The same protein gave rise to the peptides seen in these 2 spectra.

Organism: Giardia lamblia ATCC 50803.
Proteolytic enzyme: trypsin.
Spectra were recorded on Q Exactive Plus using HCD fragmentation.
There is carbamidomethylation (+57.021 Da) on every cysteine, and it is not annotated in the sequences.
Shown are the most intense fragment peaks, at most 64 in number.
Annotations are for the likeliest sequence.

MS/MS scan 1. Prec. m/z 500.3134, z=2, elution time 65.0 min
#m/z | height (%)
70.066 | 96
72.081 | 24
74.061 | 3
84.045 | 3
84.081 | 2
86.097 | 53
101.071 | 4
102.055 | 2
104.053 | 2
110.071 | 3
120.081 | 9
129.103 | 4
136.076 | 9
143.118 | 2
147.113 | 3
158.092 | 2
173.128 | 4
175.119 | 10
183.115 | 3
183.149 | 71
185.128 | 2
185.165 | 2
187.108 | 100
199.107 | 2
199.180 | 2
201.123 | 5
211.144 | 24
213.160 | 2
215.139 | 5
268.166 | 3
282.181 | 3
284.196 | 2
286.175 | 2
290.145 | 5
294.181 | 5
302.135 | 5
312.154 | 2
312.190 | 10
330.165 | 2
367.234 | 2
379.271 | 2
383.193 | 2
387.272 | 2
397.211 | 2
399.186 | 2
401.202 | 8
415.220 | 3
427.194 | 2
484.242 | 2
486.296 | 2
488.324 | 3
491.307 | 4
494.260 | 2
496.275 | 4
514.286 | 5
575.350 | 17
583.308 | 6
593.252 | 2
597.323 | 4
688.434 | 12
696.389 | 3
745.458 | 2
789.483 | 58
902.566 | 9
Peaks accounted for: imm. P 70.07, imm. V 72.08, imm. T 74.06, imm. L/I 86.10, y1-NH3 158.09, internal-IS-CO 173.13, y1 175.12, a2 183.15, internal-VL-CO 185.17, internal-IS 201.12, b2 211.14, internal-VL 213.16, internal-IT 215.14, a3 284.20, b3-H2O 294.18, b3 312.19, y3 387.27, y4 488.32, precursor-H2O^2 491.31, y5 575.35, y6 688.43, y7 789.48, y8 902.57
Sequence: PITISTVLR - firm, 99%

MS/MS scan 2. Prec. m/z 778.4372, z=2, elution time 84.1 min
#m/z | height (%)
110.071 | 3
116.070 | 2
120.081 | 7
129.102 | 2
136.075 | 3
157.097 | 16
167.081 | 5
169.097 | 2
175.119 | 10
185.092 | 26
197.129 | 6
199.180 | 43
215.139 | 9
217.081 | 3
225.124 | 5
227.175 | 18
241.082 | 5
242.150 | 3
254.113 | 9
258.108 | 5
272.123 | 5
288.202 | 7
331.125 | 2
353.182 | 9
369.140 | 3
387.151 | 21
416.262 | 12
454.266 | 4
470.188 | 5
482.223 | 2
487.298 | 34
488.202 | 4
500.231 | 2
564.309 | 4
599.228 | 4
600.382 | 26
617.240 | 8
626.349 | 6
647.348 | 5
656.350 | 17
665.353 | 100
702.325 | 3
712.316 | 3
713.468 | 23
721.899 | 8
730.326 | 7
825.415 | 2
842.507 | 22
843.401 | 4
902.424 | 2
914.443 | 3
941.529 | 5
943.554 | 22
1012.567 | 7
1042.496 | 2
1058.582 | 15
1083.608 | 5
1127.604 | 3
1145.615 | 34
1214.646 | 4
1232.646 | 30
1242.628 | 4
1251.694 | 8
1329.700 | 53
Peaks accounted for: internal-PS-CO 157.10, internal-PS-H2O 167.08, y1 175.12, internal-PS 185.09, a2 199.18, internal-DT 217.08, b2 227.18, internal-QL 242.15, internal-PSS-H2O 254.11, internal-PSS 272.12, y2 288.20, internal-PSSD 387.15, y3 416.26, y4 487.30, internal-PSSDT 488.20, y10-H2O^2 564.31, y5 600.38, internal-PSSDTE 617.24, y12-H2O^2 656.35, y12^2 665.35, y6 713.47, y13^2 721.90, y7 842.51, b8 843.40, y8 943.55, y9 1058.58, y10-H2O 1127.60, y10 1145.62, y11-H2O 1214.65, y11 1232.65, y12 1329.70
Sequence: ILPSSDTELLAQLR - firm, 99%

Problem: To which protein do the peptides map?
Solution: Malate dehydrogenase (GL50803_0014285, A8BE38, Giardia intestinalis).

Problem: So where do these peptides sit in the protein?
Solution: PITISTVLR (2-10), ILPSSDTELLAQLR (536-549).

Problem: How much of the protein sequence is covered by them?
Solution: Of the 557 residues in the protein, the peptides cover 23, or 4%.